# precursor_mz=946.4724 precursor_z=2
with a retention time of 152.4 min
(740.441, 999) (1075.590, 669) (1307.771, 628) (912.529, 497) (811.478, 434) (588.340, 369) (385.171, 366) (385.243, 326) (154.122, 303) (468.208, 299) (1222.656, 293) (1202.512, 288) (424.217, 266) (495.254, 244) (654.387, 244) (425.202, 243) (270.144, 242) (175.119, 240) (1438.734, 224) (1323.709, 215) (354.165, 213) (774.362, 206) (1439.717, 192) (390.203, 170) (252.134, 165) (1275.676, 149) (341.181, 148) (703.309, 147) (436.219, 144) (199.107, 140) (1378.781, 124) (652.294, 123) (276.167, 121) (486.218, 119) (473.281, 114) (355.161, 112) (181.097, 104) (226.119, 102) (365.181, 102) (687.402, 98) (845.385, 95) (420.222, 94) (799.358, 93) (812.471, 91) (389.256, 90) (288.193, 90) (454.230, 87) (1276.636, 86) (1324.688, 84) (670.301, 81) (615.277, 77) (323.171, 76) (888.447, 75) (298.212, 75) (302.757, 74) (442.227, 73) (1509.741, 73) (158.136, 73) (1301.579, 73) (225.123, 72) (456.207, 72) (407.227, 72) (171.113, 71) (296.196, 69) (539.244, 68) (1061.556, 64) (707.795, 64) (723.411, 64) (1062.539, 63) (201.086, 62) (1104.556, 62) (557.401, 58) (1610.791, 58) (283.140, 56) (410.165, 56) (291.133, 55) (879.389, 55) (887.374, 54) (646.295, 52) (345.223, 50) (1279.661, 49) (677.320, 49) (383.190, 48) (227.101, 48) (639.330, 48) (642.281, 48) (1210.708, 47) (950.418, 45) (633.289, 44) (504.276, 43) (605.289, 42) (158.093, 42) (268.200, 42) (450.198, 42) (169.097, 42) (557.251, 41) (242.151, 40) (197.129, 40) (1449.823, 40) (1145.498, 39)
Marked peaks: 158.09 y1-NH3, 175.12 y1, 226.12 int(APG), 242.15 int(LGA), 252.13 int(APT-H2O), 270.14 int(APT), 341.18 int(APTA), 345.22 y3, 365.18 b4-H2O, 383.19 b4, 385.17 int(PTAD), 436.22 b5-H2O, 454.23 b5, 473.28 y5, 486.22 int(PTADT), 633.29 int(PTADTF), 652.29 b7-H2O, 670.30 b7, 723.41 y8-NH3, 740.44 y8, 799.36 b8-H2O, 811.48 y9, 912.53 y10, 1075.59 y11, 1222.66 y12, 1323.71 y13, 1438.73 y14, 1610.79 y16
Rank 1: (ac)-AAPTADTFYTAPGLGAGLR 99%
Molecular formula: C85H130N22O27 | Error: -9.2 ppm | Order not fixed by the main ion series: A1-P3, P12-L14, G15-A16, G17-L18

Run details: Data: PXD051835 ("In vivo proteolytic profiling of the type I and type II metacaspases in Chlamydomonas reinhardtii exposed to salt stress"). The sample analysed here came from Chlamydomonas reinhardtii. Experimental condition: material: cells; extract: N-terminal peptides enriched by strong cation exchange; mix: wild type (light label) and metacaspase mutant (heavy label). Cleavage enzyme: trypsin. Instrument: Q Exactive HF; fragmentation: HCD.